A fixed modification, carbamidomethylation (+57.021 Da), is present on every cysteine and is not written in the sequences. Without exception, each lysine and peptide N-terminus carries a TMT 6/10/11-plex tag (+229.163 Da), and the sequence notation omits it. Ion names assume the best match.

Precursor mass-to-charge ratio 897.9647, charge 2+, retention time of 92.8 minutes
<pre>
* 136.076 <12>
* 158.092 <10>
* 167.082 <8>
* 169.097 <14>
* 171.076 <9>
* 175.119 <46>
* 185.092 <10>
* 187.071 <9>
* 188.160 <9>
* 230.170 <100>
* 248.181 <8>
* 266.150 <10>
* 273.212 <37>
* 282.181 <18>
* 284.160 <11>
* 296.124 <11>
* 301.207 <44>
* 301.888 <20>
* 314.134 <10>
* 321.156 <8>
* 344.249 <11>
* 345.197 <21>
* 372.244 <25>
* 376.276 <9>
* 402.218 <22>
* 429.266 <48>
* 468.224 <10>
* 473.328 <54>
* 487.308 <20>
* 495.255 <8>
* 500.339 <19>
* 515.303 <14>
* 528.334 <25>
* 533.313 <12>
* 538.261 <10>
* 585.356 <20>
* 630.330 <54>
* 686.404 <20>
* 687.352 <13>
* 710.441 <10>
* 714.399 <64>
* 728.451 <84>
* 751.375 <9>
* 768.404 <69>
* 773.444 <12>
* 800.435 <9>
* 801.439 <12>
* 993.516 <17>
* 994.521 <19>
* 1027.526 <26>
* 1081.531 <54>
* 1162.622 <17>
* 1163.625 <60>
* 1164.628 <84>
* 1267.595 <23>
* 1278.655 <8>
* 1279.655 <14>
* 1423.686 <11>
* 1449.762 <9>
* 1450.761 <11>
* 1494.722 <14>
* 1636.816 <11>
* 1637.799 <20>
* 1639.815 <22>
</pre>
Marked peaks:
- 136.076: Imm-Y
- 158.092: y_1-NH3
- 175.119: y_1
- 230.170: intact tag
- 266.150: int PSV-H2O
- 273.212: a_1
- 284.160: int PSV
- 296.124: int EPS-H2O
- 301.207: b_1
- 314.134: int EPS
- 321.156: y_2-NH3
- 344.249: a_2
- 372.244: b_2
- 429.266: b_3
- 468.224: y_3-NH3
- 500.339: a_4
- 528.334: b_4
- 585.356: b_5
- 686.404: a_6
- 714.399: b_6
- 751.375: y_6-NH3
- 768.404: y_6
- 1027.526: b_9
- 1081.531: y_9
- 1267.595: y_11
- 1423.686: y_13
- 1494.722: y_14
Candidate: AAGVGEPSEPSVFYR
Conf.: 0.99
Alternative assignments: none found
PTMs: only the fixed ones | Formula: C78[13C]4H124N19[15N]O25 | Monoisotopic mass: 1793.9151 Da | Share of listed intensity explained: 50% | Backbone bonds with an ion: 8 of 14 | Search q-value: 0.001 | Neutral mass: 1793.915 Da | Peptide ends: one end was not made by the enzyme

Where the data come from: The sample analysed here came from Mus musculus. Conditions of this sample: material: heart; mixed conditions: sexes and strains or genotypes in one TMT set; fraction: 3. Peptides were generated by digestion with trypsin. Mass spectrometer: Q Exactive HF. Fragmentation method: HCD.